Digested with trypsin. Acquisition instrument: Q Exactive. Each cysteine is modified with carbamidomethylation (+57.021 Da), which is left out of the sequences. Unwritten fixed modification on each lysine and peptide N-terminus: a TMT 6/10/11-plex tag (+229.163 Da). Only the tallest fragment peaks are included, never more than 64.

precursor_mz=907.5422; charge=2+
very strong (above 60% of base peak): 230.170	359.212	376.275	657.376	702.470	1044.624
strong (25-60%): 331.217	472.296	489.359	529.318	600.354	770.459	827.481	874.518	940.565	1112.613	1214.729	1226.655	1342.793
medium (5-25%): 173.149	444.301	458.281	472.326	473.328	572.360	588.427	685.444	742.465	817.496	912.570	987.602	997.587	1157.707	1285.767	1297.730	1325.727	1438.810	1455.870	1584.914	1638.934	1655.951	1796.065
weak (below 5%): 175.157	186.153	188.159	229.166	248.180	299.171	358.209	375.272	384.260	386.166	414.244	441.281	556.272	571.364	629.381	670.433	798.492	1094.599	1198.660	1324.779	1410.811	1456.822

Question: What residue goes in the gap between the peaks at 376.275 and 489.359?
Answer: The residue matching the gap of 113.084 is leucine or isoleucine (L/I), residue mass 113.084.

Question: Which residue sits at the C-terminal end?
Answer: Lysine, written K.

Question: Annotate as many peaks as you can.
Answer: 376.275 is y1 +K, 489.359 is y2 +L, 588.427 is y3 +V, 702.470 is y4 +N, 817.496 is y5 +D, 874.518 is y6 +G, 987.602 is y7 +I, 1044.624 is y8 +G, 1157.707 is y9 +I, 1214.729 is y10 +G, 1285.767 is y11 +A, 1342.793 is y12 +G, 1455.870 is y13 +I, 359.212 is b1 +E, 472.296 is b2 +I, 529.318 is b3 +G, 600.354 is b4 +A, 657.376 is b5 +G, 770.459 is b6 +I, 827.481 is b7 +G, 940.565 is b8 +I, 997.587 is b9 +G, 1112.613 is b10 +D, 1226.655 is b11 +N, 1325.727 is b12 +V, 1438.810 is b13 +L, 685.444 is y4-NH3, 1324.779 is y12-H2O, 1094.599 is b10-H2O, 331.217 is a1, 444.301 is a2, 572.360 is a4, 629.381 is a5, 742.465 is a6, 912.570 is a8, 1198.660 is a11, 1297.730 is a12, 1410.811 is a13, 299.171 is internal IGAG, 386.166 is internal GDNV, 230.170 is whole tag

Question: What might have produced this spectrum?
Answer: EIGAGIGIGDNVLK
Certainty: near certain